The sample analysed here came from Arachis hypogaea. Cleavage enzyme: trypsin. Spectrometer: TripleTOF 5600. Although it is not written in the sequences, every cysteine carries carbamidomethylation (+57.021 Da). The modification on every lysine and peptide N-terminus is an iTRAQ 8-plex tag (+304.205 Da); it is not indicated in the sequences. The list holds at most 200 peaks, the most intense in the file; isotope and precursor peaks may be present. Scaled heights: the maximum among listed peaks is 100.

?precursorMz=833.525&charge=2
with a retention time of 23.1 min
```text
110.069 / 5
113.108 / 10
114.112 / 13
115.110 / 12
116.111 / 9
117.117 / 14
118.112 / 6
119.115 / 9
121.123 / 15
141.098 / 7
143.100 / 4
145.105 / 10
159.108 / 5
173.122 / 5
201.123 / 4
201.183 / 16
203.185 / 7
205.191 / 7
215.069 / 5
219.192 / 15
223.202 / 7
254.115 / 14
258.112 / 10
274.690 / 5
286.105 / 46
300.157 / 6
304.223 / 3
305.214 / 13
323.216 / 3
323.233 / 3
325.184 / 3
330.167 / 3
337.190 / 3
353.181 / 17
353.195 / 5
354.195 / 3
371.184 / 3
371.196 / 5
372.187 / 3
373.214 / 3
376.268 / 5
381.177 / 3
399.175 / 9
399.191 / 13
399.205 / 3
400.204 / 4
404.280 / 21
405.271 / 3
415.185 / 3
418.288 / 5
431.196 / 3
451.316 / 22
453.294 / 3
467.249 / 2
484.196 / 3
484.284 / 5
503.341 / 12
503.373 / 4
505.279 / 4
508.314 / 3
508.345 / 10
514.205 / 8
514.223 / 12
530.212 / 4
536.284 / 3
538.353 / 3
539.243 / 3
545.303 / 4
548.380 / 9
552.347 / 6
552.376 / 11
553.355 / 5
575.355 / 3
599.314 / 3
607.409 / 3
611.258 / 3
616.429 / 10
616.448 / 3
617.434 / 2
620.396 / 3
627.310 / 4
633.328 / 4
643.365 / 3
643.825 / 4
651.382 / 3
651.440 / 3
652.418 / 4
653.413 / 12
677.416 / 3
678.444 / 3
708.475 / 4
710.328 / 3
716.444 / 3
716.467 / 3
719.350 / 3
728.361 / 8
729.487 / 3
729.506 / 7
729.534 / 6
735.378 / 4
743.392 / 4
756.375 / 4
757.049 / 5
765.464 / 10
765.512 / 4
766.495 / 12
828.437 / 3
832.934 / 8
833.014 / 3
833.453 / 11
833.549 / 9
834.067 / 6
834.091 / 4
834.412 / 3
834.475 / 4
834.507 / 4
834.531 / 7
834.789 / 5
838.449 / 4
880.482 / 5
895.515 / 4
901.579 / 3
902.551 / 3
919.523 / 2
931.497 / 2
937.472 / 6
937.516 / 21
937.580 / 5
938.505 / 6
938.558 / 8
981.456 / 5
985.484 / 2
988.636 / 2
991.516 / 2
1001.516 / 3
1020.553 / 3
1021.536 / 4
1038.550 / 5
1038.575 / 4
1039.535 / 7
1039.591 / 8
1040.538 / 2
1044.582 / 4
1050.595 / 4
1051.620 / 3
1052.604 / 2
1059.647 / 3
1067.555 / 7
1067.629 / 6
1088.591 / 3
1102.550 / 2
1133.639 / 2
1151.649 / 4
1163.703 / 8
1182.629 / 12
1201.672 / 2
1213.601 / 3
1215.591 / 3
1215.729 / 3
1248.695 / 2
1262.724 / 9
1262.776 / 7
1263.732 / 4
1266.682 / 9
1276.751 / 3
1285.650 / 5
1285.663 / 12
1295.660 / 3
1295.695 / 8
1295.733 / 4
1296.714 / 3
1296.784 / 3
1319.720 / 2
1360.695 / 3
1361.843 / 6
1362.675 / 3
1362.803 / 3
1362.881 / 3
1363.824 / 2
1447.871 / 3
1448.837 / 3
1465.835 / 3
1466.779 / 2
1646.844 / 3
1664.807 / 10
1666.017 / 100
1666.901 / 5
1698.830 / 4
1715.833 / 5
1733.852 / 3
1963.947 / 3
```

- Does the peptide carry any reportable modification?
  Modifications to report: none.

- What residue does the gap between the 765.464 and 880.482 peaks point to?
  The interval measures 115.018 and matches aspartate (D), residue mass 115.027.

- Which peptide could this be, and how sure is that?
  VVLIGDSAVGK
How sure: very high, 99%

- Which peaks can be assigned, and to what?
  reporter ion 113.11
reporter ion 114.11
reporter ion 115.11
reporter ion 116.11
reporter ion 117.12
reporter ion 118.11
reporter ion 119.12
reporter ion 121.12
b1 404.28
y1 451.32
b2 503.34
y2 508.35
y3 607.41
b3 616.43
b3 13C 617.43
y4 678.44
b4 729.51
y5 765.46
y6 880.48
y7-H2O 919.52
y7 937.52
y8 1050.60
b8 1059.65
y9 1163.70
b10 1215.73
y10 1262.78
p 1666.02

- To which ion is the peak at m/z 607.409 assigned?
  The signal at m/z 607.409 corresponds to y3, namely the last 3 residues (VGK), charge 1+.

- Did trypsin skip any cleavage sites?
  None were missed.

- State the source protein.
  Ras-related protein (Ahy_A03g010616, A0A445DMY3), residues 22 to 32 (not unique: other genes encoding it, 1).

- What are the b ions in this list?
  b1, b2, b3, b4, b8 and b10.